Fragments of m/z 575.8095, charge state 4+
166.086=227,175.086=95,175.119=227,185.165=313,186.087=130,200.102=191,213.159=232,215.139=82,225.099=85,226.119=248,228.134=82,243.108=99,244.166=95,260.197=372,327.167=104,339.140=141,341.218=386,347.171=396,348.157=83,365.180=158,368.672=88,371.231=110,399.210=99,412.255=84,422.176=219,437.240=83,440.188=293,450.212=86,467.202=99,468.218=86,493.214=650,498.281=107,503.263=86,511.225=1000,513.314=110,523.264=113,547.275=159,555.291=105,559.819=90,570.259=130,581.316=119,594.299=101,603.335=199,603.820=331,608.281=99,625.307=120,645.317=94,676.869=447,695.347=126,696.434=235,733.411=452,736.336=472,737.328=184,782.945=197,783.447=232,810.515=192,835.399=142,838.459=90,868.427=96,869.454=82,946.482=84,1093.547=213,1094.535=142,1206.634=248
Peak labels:
260.20,y2 +LK
696.43,y6
559.82,y9++ +HRE
603.34,y10++ +S
676.87,y11++ +F
733.41,y12++ +L
782.95,y13++ +V
339.14,b3 +[Carbamyl]-ASH
440.19,b4 +T
511.23,b5 +A
608.28,b6 +P
736.34,b7 +Q
368.67,b7++
835.40,b8 +V
371.23,y3-H2O
838.46,y14-NH3++
422.18,b4-H2O
493.21,b5-H2O
185.17,int(VL-CO)
213.16,int(VL)
225.10,int(SH)
226.12,int(PQ)
228.13,int(QV)
341.22,int(QVL)
437.24,int(EPPL)
783.45,y13++ 13C
Candidate sequences:
1. [Carbamyl]-ASHTAPQVLFSHREPPLELK: 0.99
Molecular formula: C103H162N30O30
Calculated monoisotopic mass: 2299.2073 Da
Explained intensity: 57%
Protein match: Actin-related protein 2/3 complex subunit 2 (ARPC2, O15144)
Residues whose order the peaks leave open: A1-H3, H12-E14, P15-E18, L19-K20

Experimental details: Organism of origin: Homo sapiens. The sample: material: lung tissue; clinical group: lung squamous cell carcinoma tumor; method: label-free LC-MS/MS, Q Exactive, basic reversed-phase fractionation; fraction: bRPLC fraction 02. Protein cleavage by trypsin. Fragmentation was done with HCD.